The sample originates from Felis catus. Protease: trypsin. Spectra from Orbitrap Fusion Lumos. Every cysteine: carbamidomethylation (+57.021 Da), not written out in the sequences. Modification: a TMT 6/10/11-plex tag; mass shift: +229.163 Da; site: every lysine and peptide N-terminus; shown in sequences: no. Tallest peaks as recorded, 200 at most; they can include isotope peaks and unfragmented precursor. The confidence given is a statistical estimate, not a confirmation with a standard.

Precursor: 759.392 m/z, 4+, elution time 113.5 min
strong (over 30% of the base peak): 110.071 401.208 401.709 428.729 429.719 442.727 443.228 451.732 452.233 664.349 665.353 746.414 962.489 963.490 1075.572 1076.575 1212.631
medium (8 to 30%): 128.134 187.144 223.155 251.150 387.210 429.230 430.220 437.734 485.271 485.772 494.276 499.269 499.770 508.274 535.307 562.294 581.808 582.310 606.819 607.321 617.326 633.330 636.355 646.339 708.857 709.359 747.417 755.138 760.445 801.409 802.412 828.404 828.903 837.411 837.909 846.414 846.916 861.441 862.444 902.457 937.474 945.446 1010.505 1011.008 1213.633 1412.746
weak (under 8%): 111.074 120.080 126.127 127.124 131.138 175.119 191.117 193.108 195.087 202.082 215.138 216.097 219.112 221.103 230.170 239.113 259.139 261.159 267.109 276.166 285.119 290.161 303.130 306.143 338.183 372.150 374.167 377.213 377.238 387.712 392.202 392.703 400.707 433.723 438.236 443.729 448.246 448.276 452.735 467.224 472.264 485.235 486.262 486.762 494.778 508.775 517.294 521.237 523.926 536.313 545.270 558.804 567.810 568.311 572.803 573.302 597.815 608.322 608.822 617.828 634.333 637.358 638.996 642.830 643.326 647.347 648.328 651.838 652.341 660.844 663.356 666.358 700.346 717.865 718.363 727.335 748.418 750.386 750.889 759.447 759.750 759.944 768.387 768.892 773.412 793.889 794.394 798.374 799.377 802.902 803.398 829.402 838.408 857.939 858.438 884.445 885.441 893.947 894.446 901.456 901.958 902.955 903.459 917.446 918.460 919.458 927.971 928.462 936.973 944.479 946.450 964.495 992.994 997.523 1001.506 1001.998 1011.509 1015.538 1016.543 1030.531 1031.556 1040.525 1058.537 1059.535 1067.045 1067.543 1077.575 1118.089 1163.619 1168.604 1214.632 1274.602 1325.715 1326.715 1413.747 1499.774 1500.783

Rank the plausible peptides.
FASEHTIFASNTSSLHITDIANATTR [almost certain, 99%]

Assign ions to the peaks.
962.489 y(9); 110.071 immonium H; 664.349 b(4); 442.727 b(6)-H2O^2+; 451.732 b(6)^2+; 401.208 b(5)^2+; 1075.572 y(10); 963.490 y(9) M+1; 746.414 y(7); 1076.575 y(10) M+1; 443.228 b(6)-H2O^2+ M+1; 1212.631 y(11); 452.233 b(6)^2+ M+1; 665.353 b(4) M+1; 401.709 b(5)^2+ M+1; 1213.633 y(11) M+1; 861.441 y(8); 636.355 a(4); 633.330 y(6); 499.269 b(7)-H2O^2+; 581.808 b(8)^2+; 801.409 b(5); 128.134 reporter; 535.307 b(3); 747.417 y(7) M+1; 499.770 b(7)-H2O^2+ M+1; 508.274 b(7)^2+; 223.155 int(LH-CO); 862.444 y(8) M+1; 846.916 b(14)-H2O^2+ M+1; 606.819 y(11)^2+; 251.150 int(LH); 617.326 b(9)^2+; 562.294 y(5); 187.144 int(TI-CO); 937.474 y(18)^2+ M+1; 1010.505 y(19)^2+; 582.310 b(8)^2+ M+1; 755.138 precursor-NH3^4+; 1412.746 y(13); 646.339 b(4)-H2O; 846.414 b(14)-H2O^2+; 902.457 y(17)^2+ M+2; 607.321 y(11)^2+ M+1; 709.359 b(11)-H2O^2+ M+1; 708.857 b(11)-H2O^2+; 802.412 b(5) M+1; 508.775 b(7)^2+ M+1; 901.456 y(17)^2+; 634.333 y(6) M+1; 651.838 b(10)-H2O^2+; 901.958 y(17)^2+ M+1; 175.119 y(1); 448.276 b(2); 936.973 y(18)^2+; 1325.715 y(12); 768.387 b(12)^2+; 1500.783 y(14) M+1; 1015.538 b(7); 1413.747 y(13) M+1; 617.828 b(9)^2+ M+1; 377.238 b(1); 572.803 b(8)-H2O^2+; 1059.535 y(10)-NH3 M+1; 1326.715 y(12) M+1; 652.341 b(10)-H2O^2+ M+1; 467.224 int(HITD); 1058.537 y(10)-NH3; 1077.575 y(10) M+2; 392.202 b(5)-H2O^2+; 1499.774 y(14); 120.080 immonium F; 637.358 a(4) M+1; 230.170 intact tag; 750.889 y(14)^2+ M+1; 1001.998 y(19)-NH3^2+; 964.495 y(9) M+2; 111.074 immonium H M+1; 221.103 int(HT-H2O); 717.865 b(11)^2+; 718.363 b(11)^2+ M+1; 858.438 y(16)^2+ M+1; 660.844 b(10)^2+; 127.124 reporter; 663.356 y(12)^2+; 768.892 b(12)^2+ M+1; 997.523 b(7)-H2O; 1016.543 b(7) M+1; 773.412 a(5); 219.112 int(FA); 944.479 y(9)-H2O; 452.735 b(6)^2+ M+2; 884.445 b(6)-H2O; 928.462 y(18)-NH3^2+; 443.729 b(6)-H2O^2+ M+2; 803.398 b(13)-H2O^2+ M+1; 666.358 b(4) M+2; 303.130 int(SNT); 1214.632 y(11) M+2; 536.313 b(3) M+1; 517.294 b(3)-H2O; 1001.506 y(19)-H2O^2+; 1067.045 y(20)^2+; 202.082 int(SN); 239.113 int(HT); 392.703 b(5)-H2O^2+ M+1; 131.138 reporter; 377.213 y(3); 448.246 y(4); 215.138 int(TI); 1067.543 y(20)^2+ M+1; 261.159 int(IF); 857.939 y(16)^2+; 750.386 y(14)^2+; 902.955 y(17)^2+ M+3; 338.183 int(SLH); 545.270 y(5)-NH3; 885.441 b(6)-H2O M+1; 306.143 int(FAS); 802.902 b(13)-H2O^2+; 126.127 reporter; 573.302 b(8)-H2O^2+ M+1; 267.109 int(EH); 216.097 int(NT); 191.117 int(FA-CO); 285.119 int(SNT-H2O); 276.166 y(2); 374.167 int(ASNT); 597.815 y(11)-H2O^2+; 927.971 y(18)-H2O^2+; 259.139 y(2)-NH3; 748.418 y(7) M+2; 647.347 b(4)-H2O M+1

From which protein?
3-hydroxyacyl-CoA dehydrogenase (HADH, A0ABI7YAW0), residues 143 to 168.

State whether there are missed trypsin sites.
None were missed.